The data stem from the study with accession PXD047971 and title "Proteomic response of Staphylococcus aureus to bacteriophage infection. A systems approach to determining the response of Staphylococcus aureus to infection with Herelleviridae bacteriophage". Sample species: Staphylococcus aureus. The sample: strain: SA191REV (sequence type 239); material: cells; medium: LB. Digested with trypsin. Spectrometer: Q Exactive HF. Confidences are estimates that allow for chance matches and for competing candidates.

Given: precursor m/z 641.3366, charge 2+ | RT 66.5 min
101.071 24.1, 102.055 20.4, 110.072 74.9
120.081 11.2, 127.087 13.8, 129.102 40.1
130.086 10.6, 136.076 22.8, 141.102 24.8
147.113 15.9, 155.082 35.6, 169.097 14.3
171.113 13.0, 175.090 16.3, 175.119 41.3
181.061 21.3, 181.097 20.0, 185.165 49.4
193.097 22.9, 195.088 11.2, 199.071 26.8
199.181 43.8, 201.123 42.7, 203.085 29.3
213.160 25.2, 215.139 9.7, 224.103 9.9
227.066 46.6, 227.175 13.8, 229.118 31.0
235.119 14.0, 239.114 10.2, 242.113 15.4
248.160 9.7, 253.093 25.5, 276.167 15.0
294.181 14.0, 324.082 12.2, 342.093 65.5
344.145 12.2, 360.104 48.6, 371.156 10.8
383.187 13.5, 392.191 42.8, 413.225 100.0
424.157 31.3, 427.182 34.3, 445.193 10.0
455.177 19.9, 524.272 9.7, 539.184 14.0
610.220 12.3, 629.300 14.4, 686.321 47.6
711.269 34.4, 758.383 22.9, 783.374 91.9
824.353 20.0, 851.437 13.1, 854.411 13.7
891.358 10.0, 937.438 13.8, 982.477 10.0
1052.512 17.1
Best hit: GYQLGIVTSDTK (0.60); or KSNDTIVETFK (0.10)
Neutral mass: 1280.659 Da
Explained peaks (top candidate): Q immonium = 101.07, y1-H2O = 129.10, y1-NH3 = 130.09, Y immonium = 136.08, y1 = 147.11, a2 = 193.10, b2-H2O = 203.09, y2 = 248.16